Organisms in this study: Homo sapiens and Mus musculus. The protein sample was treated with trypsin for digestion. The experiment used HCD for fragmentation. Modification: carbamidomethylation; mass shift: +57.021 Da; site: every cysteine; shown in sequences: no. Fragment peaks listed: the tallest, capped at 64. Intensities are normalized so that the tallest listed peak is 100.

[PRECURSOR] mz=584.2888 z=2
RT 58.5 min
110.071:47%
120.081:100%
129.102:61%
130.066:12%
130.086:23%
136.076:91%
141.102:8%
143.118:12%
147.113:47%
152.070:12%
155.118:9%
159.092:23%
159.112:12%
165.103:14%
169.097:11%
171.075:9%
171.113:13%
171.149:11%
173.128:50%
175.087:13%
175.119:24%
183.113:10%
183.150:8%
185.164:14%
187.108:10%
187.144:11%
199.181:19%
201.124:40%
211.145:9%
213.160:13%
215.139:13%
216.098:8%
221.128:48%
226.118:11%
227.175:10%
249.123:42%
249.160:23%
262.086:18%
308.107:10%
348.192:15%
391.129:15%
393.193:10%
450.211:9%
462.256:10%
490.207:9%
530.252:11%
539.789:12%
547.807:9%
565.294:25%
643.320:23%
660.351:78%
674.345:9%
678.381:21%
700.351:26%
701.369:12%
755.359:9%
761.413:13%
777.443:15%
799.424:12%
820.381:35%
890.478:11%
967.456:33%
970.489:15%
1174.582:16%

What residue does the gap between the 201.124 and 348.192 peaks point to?
A gap of 147.068 fits phenylalanine (F), residue mass 147.068.

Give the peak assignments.
ion	m/z
F immonium	120.081
y6	660.351
a2	173.128
b2	201.124
y7	820.381
y8	967.456
b6-H2O	700.351
y1	175.119
y6-NH3	643.320
b3	348.192
b2-H2O	183.113
y4	450.211

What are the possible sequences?
1. SLFCPLSMGR | fairly confident

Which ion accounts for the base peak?
The peak at m/z 120.081 comes from F immonium, that is, the immonium ion of phenylalanine.